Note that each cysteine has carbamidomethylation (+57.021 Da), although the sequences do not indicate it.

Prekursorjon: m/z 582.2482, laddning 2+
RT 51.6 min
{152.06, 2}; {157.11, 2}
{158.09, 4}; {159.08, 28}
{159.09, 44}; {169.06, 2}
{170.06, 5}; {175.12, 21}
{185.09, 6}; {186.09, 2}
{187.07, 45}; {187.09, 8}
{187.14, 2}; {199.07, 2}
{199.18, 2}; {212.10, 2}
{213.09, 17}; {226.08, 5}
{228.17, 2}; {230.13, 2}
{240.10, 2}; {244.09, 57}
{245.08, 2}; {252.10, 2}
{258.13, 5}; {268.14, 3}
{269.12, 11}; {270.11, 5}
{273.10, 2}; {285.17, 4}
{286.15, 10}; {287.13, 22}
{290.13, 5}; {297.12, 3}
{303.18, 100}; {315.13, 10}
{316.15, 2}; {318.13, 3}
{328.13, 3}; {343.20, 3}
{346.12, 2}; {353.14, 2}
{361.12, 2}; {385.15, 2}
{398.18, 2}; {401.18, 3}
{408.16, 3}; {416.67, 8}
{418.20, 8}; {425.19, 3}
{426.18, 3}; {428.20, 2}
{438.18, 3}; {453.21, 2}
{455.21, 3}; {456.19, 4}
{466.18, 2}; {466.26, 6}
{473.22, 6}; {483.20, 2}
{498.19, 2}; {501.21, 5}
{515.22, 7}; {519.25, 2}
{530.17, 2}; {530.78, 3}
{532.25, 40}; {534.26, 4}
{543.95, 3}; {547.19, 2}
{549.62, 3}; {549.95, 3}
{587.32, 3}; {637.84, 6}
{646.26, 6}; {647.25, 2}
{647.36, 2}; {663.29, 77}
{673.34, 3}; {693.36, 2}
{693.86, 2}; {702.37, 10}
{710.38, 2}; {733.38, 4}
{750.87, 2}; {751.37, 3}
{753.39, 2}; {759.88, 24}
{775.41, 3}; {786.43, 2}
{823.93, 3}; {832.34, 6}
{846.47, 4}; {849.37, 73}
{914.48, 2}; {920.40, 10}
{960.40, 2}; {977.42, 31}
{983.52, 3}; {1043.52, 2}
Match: GEGAWMNDQR
Confidence: 99%
Mass error: -0.6 ppm | Intensity explained: 74% | Cleavages seen: 8 of 9 | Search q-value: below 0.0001 | From protein: Inositol-1-monophosphatase (SPO3012, Q5LP40) | Location: 132-141 | Organism: Ruegeria pomeroyi
Annotation: 157.11: y1-H2O, 158.09: y1-NH3, 159.08: a2, 159.09: imm. W, 169.06: b2-H2O, 175.12: y1, 187.07: b2, 226.08: b3-H2O, 244.09: b3, 285.17: y2-H2O, 286.15: y2-NH3, 287.13: a4, 290.13: WM-CO internal, 297.12: b4-H2O, 303.18: y2, 315.13: b4, 318.13: WM internal, 361.12: MND internal, 401.18: y3-NH3, 416.67: y6-NH3^2+, 418.20: y3, 425.19: y6^2+, 473.22: a5, 483.20: b5-H2O, 501.21: b5, 515.22: y4-NH3, 532.25: y4, 547.19: WMND internal, 646.26: y5-NH3, 663.29: y5, 832.34: y6-NH3, 849.37: y6, 920.40: y7, 960.40: y8-NH3, 977.42: y8

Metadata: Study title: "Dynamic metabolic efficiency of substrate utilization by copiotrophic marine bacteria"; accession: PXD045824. The study's record names Alteromonas macleodii and Ruegeria pomeroyi DSS-3. Enzymatic digestion was performed using trypsin. The instrument was Orbitrap Fusion.